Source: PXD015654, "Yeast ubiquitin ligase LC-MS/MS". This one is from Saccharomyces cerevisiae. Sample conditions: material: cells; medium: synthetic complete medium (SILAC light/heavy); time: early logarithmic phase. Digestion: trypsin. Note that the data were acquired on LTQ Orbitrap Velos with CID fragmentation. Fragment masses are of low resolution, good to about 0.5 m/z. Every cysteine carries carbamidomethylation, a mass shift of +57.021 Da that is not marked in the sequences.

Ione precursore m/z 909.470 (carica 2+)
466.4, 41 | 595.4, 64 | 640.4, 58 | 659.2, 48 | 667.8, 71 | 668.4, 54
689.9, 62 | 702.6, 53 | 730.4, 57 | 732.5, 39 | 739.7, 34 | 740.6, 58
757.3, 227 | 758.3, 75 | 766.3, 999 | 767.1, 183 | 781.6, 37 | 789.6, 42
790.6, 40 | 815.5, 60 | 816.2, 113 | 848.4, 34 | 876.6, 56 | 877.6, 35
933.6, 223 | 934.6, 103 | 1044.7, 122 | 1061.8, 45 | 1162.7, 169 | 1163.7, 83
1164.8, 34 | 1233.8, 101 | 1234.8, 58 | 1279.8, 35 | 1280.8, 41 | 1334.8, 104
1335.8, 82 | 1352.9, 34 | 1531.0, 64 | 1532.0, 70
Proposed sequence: TSVPVTATQGSGHEDVVK[+6.0201]
Confidence: 99%
Alternatives: nothing close
Mods: a heavy SILAC label on K18; Chemical formula: C70[13C]6H126N22O29; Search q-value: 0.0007; From protein: Uncharacterized protein YHR097C (YHR097C, P38809); Taxon: Saccharomyces cerevisiae
Fragment matches:
| m/z | ion |
|---|---|
| 595.4 | y5 |
| 732.5 | y6 |
| 766.3 | y15^2 |
| 789.6 | y7 |
| 815.5 | y16^2 |
| 876.6 | y8 |
| 877.6 | y8 M+1 |
| 933.6 | y9 |
| 934.6 | y9 M+1 |
| 1044.7 | y10-17 |
| 1061.8 | y10 |
| 1162.7 | y11 |
| 1163.7 | y11 M+1 |
| 1233.8 | y12 |
| 1234.8 | y12 M+1 |
| 1334.8 | y13 |
| 1335.8 | y13 M+1 |
| 1352.9 | b14 |
| 1531.0 | y15 |
| 1532.0 | y15 M+1 |